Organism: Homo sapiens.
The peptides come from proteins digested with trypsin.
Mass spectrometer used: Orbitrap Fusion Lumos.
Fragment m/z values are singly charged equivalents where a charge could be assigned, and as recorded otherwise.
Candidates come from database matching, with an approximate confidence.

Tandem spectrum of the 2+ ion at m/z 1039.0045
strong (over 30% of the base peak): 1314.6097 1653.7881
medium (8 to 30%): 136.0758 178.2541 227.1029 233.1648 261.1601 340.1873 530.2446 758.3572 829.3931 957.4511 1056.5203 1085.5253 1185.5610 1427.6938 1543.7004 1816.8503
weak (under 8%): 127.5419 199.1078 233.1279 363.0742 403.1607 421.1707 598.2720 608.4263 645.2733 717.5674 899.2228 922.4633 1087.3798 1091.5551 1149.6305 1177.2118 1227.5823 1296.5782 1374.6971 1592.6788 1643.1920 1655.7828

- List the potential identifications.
  1. IFYPEIEEVQALDDTER(+10) | very high, 99%

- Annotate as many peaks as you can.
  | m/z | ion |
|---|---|
| 136.0758 | imm Y |
| 199.1078 | int. PE-28 |
| 227.1029 | int. PE |
| 233.1648 | a2 |
| 261.1601 | b2 |
| 340.1873 | int. PEI |
| 530.2446 | y4 |
| 598.2720 | int. PEIEE |
| 645.2733 | y5 |
| 758.3572 | y6 |
| 829.3931 | y7 |
| 957.4511 | y8 |
| 1056.5203 | y9 |
| 1185.5610 | y10 |
| 1314.6097 | y11 |
| 1427.6938 | y12 |
| 1653.7881 | y14 |
| 1816.8503 | y15 |